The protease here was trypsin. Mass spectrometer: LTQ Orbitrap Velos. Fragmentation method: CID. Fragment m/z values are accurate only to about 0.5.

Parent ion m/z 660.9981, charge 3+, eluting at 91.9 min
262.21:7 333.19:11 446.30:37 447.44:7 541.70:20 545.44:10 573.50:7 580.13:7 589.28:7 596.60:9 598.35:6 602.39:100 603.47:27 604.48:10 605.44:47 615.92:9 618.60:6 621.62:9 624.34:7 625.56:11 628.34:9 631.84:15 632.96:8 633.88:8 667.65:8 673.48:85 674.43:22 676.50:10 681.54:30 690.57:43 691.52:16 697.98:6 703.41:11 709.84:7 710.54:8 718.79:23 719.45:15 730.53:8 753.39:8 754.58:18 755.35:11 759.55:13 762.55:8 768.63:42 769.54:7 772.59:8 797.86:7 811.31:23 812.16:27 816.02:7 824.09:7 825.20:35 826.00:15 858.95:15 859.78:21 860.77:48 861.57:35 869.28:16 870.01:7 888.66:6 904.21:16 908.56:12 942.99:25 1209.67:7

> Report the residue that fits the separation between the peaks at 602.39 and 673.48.
The difference is 71.09, which corresponds to alanine (A), residue mass 71.04.

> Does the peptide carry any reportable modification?
Nope.

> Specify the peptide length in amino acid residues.
Its length is 19 residues.

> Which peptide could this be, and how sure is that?
TYADRMGIDADVAGVIASR [0.99]

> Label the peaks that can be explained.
{"y6": 602.39, "y7": 673.48, "b17(2+)": 860.77, "b11(2+)": 605.44, "b13(2+)": 690.57, "b15(2+)": 768.63, "y4": 446.30, "b16(2+)": 825.20, "b13-H2O(2+)": 681.54, "y6 iso1": 603.47, "b14(2+)": 718.79, "y7 iso1": 674.43, "y8-H2O": 754.58, "b18(2+)": 904.21, "y17(2+)": 858.95, "b15-H2O(2+)": 759.55, "b8": 908.56, "y3": 333.19, "y5": 545.44, "y8": 772.59, "y2": 262.21, "b16-H2O(2+)": 816.02, "y4 iso1": 447.44, "b14-H2O(2+)": 709.84, "b5-H2O": 589.28, "b11": 1209.67}

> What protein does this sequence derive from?
Cobyrinate a,c-diamide synthase (cbiA, A0A558GBF0), residues 129 to 147.

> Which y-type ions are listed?
y2, y3, y4, y5, y6, y7, y8 and y17.